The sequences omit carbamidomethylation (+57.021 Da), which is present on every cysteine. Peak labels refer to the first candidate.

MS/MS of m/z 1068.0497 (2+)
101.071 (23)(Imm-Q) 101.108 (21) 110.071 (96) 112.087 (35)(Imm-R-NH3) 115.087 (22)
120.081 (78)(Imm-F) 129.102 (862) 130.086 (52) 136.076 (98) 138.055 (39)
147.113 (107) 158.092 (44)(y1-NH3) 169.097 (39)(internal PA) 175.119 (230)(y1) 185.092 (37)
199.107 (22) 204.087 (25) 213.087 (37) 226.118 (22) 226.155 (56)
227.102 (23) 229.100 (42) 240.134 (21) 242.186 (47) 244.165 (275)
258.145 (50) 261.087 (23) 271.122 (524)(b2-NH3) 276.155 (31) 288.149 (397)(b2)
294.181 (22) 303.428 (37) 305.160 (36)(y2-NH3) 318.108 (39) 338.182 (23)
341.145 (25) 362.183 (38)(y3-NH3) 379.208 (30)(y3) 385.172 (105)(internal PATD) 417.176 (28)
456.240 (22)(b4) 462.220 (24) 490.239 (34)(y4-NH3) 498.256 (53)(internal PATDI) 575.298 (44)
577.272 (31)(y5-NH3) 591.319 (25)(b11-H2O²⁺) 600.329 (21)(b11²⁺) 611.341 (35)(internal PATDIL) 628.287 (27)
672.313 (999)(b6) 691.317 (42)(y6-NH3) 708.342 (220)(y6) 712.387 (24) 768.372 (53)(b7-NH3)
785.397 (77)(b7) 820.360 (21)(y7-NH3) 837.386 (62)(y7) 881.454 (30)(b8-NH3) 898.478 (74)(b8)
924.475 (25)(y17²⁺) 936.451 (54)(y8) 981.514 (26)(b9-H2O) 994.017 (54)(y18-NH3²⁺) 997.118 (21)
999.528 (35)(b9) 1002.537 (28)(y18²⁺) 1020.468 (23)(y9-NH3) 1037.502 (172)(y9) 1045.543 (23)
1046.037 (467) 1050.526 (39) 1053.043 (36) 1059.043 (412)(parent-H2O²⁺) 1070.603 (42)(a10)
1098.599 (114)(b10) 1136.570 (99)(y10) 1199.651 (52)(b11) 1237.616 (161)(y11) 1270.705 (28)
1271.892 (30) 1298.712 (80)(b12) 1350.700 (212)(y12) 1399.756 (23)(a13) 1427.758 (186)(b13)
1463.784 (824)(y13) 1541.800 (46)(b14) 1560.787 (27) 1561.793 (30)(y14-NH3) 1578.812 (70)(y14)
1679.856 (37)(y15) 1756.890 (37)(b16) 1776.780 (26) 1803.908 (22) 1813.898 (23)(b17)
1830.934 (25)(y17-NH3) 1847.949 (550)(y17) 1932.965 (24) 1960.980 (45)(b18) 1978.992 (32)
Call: MRPATDILTVTVENSQGFR (0.99)
Chemical formula: C91H151N27O30S; Calculated monoisotopic mass: 2134.0841 Da; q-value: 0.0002; Neutral mass: 2134.085 Da

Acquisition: For digestion, trypsin was used. Acquisition was done on Q Exactive HF-X.